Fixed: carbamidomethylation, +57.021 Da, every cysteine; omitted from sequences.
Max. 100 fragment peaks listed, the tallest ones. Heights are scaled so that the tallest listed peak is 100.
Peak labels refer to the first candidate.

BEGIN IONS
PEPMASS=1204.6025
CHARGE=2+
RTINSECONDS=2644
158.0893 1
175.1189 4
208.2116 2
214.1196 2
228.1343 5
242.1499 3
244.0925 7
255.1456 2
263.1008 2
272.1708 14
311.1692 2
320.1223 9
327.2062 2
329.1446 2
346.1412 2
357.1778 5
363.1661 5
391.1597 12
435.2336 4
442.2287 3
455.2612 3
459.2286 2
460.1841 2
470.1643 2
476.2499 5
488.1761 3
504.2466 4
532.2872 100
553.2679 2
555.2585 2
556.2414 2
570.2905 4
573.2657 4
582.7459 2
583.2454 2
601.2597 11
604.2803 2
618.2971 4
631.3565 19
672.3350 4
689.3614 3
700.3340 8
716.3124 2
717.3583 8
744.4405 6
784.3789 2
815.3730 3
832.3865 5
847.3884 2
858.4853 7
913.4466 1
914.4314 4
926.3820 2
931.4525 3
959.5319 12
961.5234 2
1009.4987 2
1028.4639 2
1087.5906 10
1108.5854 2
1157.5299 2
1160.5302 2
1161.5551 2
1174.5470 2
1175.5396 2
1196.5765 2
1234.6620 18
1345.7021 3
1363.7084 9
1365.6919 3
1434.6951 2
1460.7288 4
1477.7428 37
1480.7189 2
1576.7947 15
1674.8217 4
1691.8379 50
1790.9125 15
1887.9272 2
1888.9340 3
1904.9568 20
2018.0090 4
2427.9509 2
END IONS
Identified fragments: 175.1189 [y1 +R]; 272.1708 [y2 +P]; 435.2336 [y3 +Y]; 532.2872 [y4 +P]; 631.3565 [y5 +V]; 744.4405 [y6 +L]; 858.4853 [y7 +N]; 959.5319 [y8 +T]; 1087.5906 [y9 +Q]; 1234.6620 [y10 +F]; 1363.7084 [y11 +E]; 1477.7428 [y12 +N]; 1576.7947 [y13 +V]; 1691.8379 [y14 +D]; 1790.9125 [y15 +V]; 1904.9568 [y16 +N]; 2018.0090 [y17 +L]; 263.1008 [b2 +FD]; 320.1223 [b3 +G]; 391.1597 [b4 +A]; 504.2466 [b5 +L]; 618.2971 [b6 +N]; 717.3583 [b7 +V]; 832.3865 [b8 +D]; 931.4525 [b9 +V]; 1174.5470 [b11 +NE]; 158.0893 [y1-NH3]; 255.1456 [y2-NH3]; 1345.7021 [y11-H2O]; 1460.7288 [y12-NH3]; 1674.8217 [y14-NH3]; 1887.9272 [y16-NH3]; 601.2597 [b6-NH3]; 700.3340 [b7-NH3]; 913.4466 [b9-H2O]; 914.4314 [b9-NH3]; 1028.4639 [b10-NH3]; 1157.5299 [b11-NH3]; 363.1661 [a4]; 476.2499 [a5]; 689.3614 [a7]; 214.1196 [int NV]; 228.1343 [int LN]; 242.1499 [int GAL]; 244.0925 [int NE]; 329.1446 [int NVD]; 357.1778 [int DGAL]; 442.2287 [int LNVD]; 1888.9340 [y16-NH3 M+1]
Leading candidate: FDGALNVDVNEFQTNLVPYPR, very high
Chemical formula: C109H162N28O34
Matched intensity: 86%
Cleavages seen: 19 of 20
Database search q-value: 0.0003
Observed mass: 2407.190 Da
Order not shown by the fragments: F1-D2

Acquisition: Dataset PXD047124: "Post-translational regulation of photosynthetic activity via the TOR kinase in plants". Derived from Nicotiana benthamiana. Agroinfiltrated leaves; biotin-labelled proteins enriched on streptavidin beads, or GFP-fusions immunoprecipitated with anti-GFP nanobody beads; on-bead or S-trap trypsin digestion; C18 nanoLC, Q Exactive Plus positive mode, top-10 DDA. Sample details: material: leaf; treatment: biotin labelling; time: 30 min; extract: streptavidin enrichment of biotinylated proteins. The digesting enzyme was trypsin. The experiment used HCD for fragmentation.